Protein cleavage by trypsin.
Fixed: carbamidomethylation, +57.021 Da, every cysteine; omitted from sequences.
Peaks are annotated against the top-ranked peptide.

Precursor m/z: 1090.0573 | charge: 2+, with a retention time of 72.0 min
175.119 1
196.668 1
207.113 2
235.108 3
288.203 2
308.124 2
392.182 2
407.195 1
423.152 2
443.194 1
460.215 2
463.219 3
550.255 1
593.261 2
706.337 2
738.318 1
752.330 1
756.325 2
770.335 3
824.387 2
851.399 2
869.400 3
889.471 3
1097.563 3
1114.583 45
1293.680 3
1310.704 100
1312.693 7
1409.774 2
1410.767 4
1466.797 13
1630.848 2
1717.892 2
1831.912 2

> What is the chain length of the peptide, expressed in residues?
20 amino acid residues.

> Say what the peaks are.
175.119 y1 +R, 288.203 y2 +L, 889.471 y8, 1114.583 y10 +PQ, 1310.704 y12 +PV, 1409.774 y13 +V, 1466.797 y14 +G, 1831.912 y17 +DSY, 235.108 b2 +AY, 463.219 b4 +LD, 550.255 b5 +S, 770.335 b7 +YG, 869.400 b8 +V, 1097.563 y10-NH3, 1293.680 y12-NH3, 752.330 b7-H2O, 851.399 b8-H2O, 207.113 a2, 308.124 internal-SYG, 392.182 internal-YLD, 407.195 internal-SYGV, 423.152 internal-DSYG, 1410.767 y13 isotope

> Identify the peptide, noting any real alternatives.
AYLDSYGVPVPQGSTLNELR, 99%

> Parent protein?
MSC1 protein (SMACR_07332, A0A8S8ZCX6), residues 462 to 481.

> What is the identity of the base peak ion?
m/z 1310.704 represents y12, namely the last 12 residues (PVPQGSTLNELR), charge 1+.